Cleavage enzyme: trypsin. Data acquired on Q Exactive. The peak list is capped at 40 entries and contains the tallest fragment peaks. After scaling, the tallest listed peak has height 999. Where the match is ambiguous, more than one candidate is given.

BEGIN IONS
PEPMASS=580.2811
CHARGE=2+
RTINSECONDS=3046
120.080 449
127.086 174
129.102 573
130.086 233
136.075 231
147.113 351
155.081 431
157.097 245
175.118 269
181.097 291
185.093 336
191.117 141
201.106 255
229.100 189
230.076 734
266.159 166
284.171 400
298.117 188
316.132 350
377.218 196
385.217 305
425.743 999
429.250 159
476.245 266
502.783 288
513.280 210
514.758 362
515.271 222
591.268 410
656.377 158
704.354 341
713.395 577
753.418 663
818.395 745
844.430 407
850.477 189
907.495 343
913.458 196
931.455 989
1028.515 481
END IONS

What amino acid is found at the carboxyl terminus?
Lysine [K].

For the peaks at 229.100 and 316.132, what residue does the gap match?
That is a gap of 87.032, so it matches serine (S) (residue mass 87.032).

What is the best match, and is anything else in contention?
MPSMSIQTHK
ID confidence: confident

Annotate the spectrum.
147.113,y1+
284.171,y2+
385.217,y3+
513.280,y4+
713.395,y6+
844.430,y7+
931.455,y8+
1028.515,y9+
514.758,y9++
229.100,b2+
316.132,b3+
129.102,y1-H2O+
130.086,y1-NH3+
266.159,y2-H2O+
913.458,y8-H2O+
298.117,b3-H2O+
201.106,a2+
Apparently also in the isolation window: DNINIDEATR, 2+, precursor 580.78. Ions: y1+ 175.118, b2+ 230.076, y4+ 476.245, y5+ 591.268, y6+ 704.354, y7+ 818.395